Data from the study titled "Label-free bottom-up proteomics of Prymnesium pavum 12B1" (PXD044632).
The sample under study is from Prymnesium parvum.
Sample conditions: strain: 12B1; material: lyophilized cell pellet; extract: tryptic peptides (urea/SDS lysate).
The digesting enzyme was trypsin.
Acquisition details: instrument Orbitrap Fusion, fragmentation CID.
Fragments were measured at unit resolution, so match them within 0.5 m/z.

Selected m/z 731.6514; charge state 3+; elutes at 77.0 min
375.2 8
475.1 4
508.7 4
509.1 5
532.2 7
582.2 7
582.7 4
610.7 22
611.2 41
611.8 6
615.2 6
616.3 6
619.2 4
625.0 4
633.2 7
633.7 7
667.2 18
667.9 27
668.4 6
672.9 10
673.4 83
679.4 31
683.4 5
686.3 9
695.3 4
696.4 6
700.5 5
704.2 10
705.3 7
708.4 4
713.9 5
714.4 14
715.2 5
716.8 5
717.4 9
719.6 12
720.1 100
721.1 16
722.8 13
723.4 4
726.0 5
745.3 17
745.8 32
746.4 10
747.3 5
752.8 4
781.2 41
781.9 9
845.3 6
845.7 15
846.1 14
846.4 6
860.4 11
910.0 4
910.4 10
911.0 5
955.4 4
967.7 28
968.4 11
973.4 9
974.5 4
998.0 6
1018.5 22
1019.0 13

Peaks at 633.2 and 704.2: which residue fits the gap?
The match is alanine (A): gap 71.0, residue mass 71.0.

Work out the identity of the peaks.
532.2 y5
619.2 y6 +S
582.2 y10++
611.2 y11++ +G
667.2 y12++ +L
716.8 y13++ +V
745.8 y14++ +G
781.2 y15++ +A
845.7 y16++ +E
910.0 y17++ +E
967.7 y18++ +D
679.4 y19+++ +T
375.2 b4
633.2 b6 +EE
704.2 b7 +A
860.4 b9 +GV
973.4 b10 +L
719.6 b14++
615.2 b6-H2O
686.3 b7-H2O
974.5 b10 iso1

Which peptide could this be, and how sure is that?
ASTDEEAGVLGFEMHSNGEGR, 0.99